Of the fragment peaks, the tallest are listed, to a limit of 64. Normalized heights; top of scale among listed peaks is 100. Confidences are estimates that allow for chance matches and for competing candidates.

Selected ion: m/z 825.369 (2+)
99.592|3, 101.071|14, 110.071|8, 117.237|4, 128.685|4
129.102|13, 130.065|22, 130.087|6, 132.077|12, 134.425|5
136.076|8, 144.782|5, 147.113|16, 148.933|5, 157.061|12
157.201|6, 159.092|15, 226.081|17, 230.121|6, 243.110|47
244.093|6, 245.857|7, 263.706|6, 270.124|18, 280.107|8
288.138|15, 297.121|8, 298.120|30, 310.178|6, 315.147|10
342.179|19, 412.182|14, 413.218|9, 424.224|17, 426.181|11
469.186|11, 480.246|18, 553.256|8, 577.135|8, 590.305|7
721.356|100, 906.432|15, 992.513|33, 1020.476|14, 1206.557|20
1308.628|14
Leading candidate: EWQWNGQPAENYK 99%
PTMs: none
Calculated monoisotopic mass: 1648.7270 Da
Matched intensity: 54%
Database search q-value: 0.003
Neutral mass: 1648.723 Da
Order taken from the database: E1-Q3, G6-Q7, P8-A9
Assignments:
101.071  imm. Q
129.102  y(1)-H2O
130.087  y(1)-NH3
136.076  imm. Y
147.113  y(1)
159.092  imm. W
226.081  int(EN-H2O)
244.093  int(EN)
288.138  a(2)
298.120  b(2)-H2O
310.178  y(2)
315.147  int(WQ)
412.182  int(PAEN)
424.224  y(3)
426.181  b(3)-H2O
553.256  y(4)
721.356  y(6)
906.432  y(8)
1020.476  y(9)
1206.557  y(10)

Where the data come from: Sample source (organism): Homo sapiens. The proteins were cleaved with trypsin. Run on Orbitrap Fusion Lumos. Multiply charged fragments may be listed at their singly charged m/z, since the data were charge-deconvoluted.